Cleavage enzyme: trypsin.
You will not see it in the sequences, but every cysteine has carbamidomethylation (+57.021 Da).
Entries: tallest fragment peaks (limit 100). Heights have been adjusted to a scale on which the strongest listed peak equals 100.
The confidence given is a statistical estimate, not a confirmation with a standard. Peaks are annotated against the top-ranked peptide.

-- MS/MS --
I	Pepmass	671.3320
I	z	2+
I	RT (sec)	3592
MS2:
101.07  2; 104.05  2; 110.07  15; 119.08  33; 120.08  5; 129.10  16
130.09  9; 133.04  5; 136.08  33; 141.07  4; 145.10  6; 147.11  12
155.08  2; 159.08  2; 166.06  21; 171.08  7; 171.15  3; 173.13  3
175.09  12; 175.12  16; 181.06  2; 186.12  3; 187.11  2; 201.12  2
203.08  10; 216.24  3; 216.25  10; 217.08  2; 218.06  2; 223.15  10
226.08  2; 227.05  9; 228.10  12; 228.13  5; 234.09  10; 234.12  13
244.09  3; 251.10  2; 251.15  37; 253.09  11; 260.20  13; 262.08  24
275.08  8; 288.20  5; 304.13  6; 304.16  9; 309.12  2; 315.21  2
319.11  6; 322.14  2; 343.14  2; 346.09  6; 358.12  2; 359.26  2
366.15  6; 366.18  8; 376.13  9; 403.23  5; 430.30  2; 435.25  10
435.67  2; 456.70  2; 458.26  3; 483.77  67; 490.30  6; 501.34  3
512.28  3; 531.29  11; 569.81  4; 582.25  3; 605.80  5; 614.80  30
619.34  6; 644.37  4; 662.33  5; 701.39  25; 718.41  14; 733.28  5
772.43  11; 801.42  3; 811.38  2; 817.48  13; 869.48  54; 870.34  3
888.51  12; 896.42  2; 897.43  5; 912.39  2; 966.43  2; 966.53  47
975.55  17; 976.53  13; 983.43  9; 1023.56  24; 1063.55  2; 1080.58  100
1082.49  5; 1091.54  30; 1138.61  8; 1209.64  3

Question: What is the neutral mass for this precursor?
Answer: 1340.649 Da. Working: subtract the proton mass 1.00728 from the m/z, then multiply by 2.

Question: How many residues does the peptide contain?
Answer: 13 amino acid residues.

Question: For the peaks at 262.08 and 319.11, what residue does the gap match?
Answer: The difference is 57.03, which corresponds to glycine (G), residue mass 57.02.

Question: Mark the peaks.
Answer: 175.12 (y1 +R), 304.16 (y2 +E), 403.23 (y3 +V), 531.29 (y4 +Q), 644.37 (y5 +I), 701.39 (y6 +G), 772.43 (y7 +A), 869.48 (y8 +P), 435.25 (y8++), 966.53 (y9 +P), 483.77 (y9++), 1023.56 (y10 +G), 512.28 (y10++), 1080.58 (y11 +G), 262.08 (b2 +TC), 319.11 (b3 +G), 376.13 (b4 +G), 811.38 (b9), 1063.55 (y11-NH3), 358.12 (b4-H2O), 234.09 (a2), 662.33 (p-H2O++), 155.08 (int(GP)), 218.06 (int(CG)), 228.13 (int(QV)), 275.08 (int(CGG)), 101.07 (imm. Q), 133.04 (imm. C(cam))

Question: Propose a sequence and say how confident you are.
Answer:
1) TCGGPPAGIQVER, 99%

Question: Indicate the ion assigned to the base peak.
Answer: The peak at m/z 1080.58 is y11: the last 11 residues (GGPPAGIQVER), charge 1+.

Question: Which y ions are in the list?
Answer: y1, y2, y3, y4, y5, y6, y7, y8, y9, y10 and y11.

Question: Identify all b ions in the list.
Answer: b2, b3, b4 and b9.